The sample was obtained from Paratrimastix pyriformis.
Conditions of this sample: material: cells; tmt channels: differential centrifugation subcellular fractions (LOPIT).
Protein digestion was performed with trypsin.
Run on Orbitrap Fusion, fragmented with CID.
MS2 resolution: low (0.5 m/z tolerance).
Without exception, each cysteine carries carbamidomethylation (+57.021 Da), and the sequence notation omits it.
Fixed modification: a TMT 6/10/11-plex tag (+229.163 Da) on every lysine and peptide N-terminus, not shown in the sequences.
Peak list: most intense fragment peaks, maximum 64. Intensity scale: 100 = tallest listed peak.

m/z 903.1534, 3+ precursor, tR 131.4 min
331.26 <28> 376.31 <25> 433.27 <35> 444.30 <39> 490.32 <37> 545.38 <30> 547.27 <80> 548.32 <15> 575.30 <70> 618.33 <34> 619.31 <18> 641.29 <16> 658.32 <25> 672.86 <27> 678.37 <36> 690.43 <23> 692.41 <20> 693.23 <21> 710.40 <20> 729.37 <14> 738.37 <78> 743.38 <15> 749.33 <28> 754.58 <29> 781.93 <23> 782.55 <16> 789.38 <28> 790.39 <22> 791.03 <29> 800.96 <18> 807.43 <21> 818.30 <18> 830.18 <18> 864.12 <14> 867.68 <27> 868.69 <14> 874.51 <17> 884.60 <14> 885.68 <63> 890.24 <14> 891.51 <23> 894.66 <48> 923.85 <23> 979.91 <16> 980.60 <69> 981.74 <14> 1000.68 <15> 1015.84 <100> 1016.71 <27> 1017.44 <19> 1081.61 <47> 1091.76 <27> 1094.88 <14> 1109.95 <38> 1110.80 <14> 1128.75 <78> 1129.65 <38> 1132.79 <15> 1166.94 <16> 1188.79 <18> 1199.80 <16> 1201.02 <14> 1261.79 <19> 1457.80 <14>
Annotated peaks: 376.31 (y1), 433.27 (y2), 490.32 (y3), 547.27 (y4), 678.37 (y5), 749.33 (y6), 575.30 (y10++), 690.43 (b4), 1188.79 (b10), 672.86 (b12++), 1457.80 (b13), 729.37 (b13++), 923.85 (b17++), 979.91 (b18++), 1015.84 (b19++), 1109.95 (b21++), 1166.94 (b23++), 1000.68 (y20-H2O++), 1017.44 (b8-NH3), 548.32 (y4 isotope)
Suggested sequence: M(+15.99)TIVTN(+0.98)AGGPGVLTTDALAMGGGK
Match confidence: probable
PTMs: oxidation on M1 and deamidation on N6; Calculated monoisotopic mass: 2706.4338 Da; Precursor error: +1.7 ppm; Matched intensity: 35%; Bonds covered: 12 of 23